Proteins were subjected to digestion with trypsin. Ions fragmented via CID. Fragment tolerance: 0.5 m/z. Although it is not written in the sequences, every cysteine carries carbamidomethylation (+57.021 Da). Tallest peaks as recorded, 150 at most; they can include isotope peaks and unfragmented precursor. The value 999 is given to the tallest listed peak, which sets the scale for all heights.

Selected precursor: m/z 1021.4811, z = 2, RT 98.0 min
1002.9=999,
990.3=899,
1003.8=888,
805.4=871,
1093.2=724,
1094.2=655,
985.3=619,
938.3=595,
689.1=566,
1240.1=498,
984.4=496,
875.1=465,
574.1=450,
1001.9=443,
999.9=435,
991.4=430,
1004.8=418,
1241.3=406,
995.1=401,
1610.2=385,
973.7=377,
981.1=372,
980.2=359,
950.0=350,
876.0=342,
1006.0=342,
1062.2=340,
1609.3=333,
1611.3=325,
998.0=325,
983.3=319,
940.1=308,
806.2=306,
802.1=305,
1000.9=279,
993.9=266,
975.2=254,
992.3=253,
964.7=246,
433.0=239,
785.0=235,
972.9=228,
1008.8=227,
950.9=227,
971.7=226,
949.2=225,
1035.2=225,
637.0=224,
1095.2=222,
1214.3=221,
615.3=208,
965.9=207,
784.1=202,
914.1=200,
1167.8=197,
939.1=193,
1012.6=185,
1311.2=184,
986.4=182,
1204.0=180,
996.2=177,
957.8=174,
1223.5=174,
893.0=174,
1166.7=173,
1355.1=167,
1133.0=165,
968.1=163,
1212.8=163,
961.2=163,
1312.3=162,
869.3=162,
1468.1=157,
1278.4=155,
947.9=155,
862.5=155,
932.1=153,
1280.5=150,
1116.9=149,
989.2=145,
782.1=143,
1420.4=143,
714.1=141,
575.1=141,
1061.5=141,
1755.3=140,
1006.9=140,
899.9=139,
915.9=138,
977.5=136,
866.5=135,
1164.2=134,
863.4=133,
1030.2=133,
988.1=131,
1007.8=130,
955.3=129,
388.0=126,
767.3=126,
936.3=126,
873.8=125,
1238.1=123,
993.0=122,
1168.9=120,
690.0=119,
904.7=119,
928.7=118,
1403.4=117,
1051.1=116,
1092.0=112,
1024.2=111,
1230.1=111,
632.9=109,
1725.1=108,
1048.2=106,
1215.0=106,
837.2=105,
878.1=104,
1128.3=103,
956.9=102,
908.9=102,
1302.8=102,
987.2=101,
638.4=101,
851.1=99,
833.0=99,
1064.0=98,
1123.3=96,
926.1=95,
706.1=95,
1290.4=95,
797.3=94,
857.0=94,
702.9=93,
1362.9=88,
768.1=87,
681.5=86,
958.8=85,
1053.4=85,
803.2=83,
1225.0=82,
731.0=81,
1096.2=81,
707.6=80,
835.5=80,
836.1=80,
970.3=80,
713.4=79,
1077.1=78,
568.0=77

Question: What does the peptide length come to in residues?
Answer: A total of 18 residues.

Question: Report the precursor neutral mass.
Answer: The calculation (m/z − 1.00728) × 2 returns 2040.948 Da.

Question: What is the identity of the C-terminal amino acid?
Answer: That is arginine (R).

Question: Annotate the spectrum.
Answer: 388.0 (y4), 574.1 (y5 +W), 689.1 (y6 +D), 875.1 (y7 +W), 1093.2 (y9 +AF), 1240.1 (y10 +F), 1311.2 (y11 +A), 713.4 (y12++ +N), 1609.3 (y14 +PS), 805.4 (y14++), 947.9 (y17++ +GID), 433.0 (b4), 731.0 (b7 +PSN), 802.1 (b8 +A), 949.2 (b9 +F), 714.1 (b7-NH3), 784.1 (b8-H2O), 785.0 (b8-NH3), 932.1 (b9-NH3), 575.1 (y5 iso1), 690.0 (y6 iso1), 803.2 (b8 iso1), 1312.3 (y11 iso1), 1610.2 (y14 iso1)

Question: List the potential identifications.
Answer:
1. FGIDPSNAFAFWDWVGGR, 0.99

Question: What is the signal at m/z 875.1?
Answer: The peak at m/z 875.1 belongs to y7, i.e. the last 7 residues (WDWVGGR), charge 1+.